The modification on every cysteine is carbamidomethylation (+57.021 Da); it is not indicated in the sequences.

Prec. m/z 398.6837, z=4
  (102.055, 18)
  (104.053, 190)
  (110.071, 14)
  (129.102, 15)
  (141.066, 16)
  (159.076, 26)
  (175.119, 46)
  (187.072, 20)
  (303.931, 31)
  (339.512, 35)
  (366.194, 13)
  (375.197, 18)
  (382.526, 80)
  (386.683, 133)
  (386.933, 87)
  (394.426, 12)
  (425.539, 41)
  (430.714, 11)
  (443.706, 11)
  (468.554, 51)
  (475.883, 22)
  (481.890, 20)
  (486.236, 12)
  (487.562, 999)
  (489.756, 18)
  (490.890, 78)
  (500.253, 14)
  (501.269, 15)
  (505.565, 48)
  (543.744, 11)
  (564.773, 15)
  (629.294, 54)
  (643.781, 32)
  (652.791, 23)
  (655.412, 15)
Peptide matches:
* MGEEERERAEAER (99%)
Mass error: +0.0 ppm; Share of listed intensity explained: 73%; Bond coverage: 9 of 12; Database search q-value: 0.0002; From protein: Caldesmon 1 (Cald1, E9QA15); Location: 255-267; Precursor neutral mass: 1590.706 Da; Residues whose order the peaks leave open: R8-E10, A11-E12
Ions assigned: [(102.06, "E immonium"), (104.05, "M immonium"), (159.08, "internal GE-CO"), (175.12, "y1"), (187.07, "internal GE"), (339.51, "y8+++"), (366.19, "y6++"), (375.20, "y3"), (382.53, "y9+++"), (394.43, "p-NH3++++"), (425.54, "y10+++"), (430.71, "y7++"), (468.55, "y11+++"), (487.56, "y12+++"), (500.25, "y8-NH3++"), (564.77, "y9-NH3++"), (629.29, "y10-NH3++")]

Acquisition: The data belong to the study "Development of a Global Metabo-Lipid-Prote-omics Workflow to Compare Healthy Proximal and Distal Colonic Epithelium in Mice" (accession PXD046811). The biological material was derived from Mus musculus. The digest was prepared with trypsin. Mass spectrometer: Q Exactive HF-X. Fragmentation method: HCD.